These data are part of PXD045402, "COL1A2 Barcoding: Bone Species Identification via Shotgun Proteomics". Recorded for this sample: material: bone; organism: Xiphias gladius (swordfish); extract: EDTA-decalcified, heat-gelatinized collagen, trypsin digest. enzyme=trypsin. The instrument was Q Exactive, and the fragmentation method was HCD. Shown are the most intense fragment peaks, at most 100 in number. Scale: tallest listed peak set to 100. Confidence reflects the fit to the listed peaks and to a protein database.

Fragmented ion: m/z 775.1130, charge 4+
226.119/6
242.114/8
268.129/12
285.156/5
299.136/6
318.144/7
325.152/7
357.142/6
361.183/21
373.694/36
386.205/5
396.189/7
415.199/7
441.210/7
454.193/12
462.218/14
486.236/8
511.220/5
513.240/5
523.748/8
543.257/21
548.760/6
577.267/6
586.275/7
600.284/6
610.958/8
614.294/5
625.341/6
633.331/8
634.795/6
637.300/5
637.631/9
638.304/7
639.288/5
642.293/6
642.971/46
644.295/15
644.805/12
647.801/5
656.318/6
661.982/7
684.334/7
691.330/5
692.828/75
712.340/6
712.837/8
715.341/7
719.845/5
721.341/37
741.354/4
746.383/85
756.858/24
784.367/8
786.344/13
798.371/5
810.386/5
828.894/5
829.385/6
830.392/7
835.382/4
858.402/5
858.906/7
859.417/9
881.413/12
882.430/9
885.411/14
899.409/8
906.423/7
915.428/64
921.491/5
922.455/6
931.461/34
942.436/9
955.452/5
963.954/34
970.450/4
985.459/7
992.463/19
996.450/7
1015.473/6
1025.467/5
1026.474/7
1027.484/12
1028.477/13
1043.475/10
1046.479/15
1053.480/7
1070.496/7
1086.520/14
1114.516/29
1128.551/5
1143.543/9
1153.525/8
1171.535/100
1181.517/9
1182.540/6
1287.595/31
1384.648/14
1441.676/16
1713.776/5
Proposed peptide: GASGERGEVGP[Oxidation]TGPP[Oxidation]GFAGPPGSDGQTGARGER [0.30]
Precursor neutral mass: 3096.423 Da
Identified fragments: int AGP = 226.12, int PGS = 242.11, int GPP[Oxidation] = 268.13, b7-H2O++ = 299.14, int P[Oxidation]GF = 318.14, int GPP[Oxidation]G = 325.15, int PGSD = 357.14, y3 = 361.18, y7++ = 373.69, int PP[Oxidation]GF = 415.20, int PPGSD = 454.19, y14+++ = 462.22, int PP[Oxidation]GFA = 486.24, y10++ = 523.75, int PP[Oxidation]GFAG = 543.26, b12-H2O++ = 548.76, b13-H2O++ = 577.27, b13++ = 586.28, b14++ = 634.80, y20+++ = 642.97, y13++ = 644.30, y21+++ = 661.98, b15++ = 691.33, y14++ = 692.83, y15-H2O++ = 712.34, y15-NH3++ = 712.84, b16++ = 719.85, y15++ = 721.34, y7 = 746.38, y16++ = 756.86, b17-H2O++ = 784.37, b18++ = 828.89, y17++ = 830.39, y18++ = 858.91, y19-H2O++ = 906.42, y19++ = 915.43, y9 = 931.46, y29+++ = 942.44, y20-NH3++ = 955.45, y20++ = 963.95, y21++ = 992.46, b11-NH3 = 996.45, b23++ = 1026.47, y10-H2O = 1028.48, y10 = 1046.48, a12 = 1086.52, b12 = 1114.52, a13 = 1143.54, b13-H2O = 1153.53, b13 = 1171.54, y13 = 1287.60, y14 = 1384.65, y15 = 1441.68, b19 = 1713.78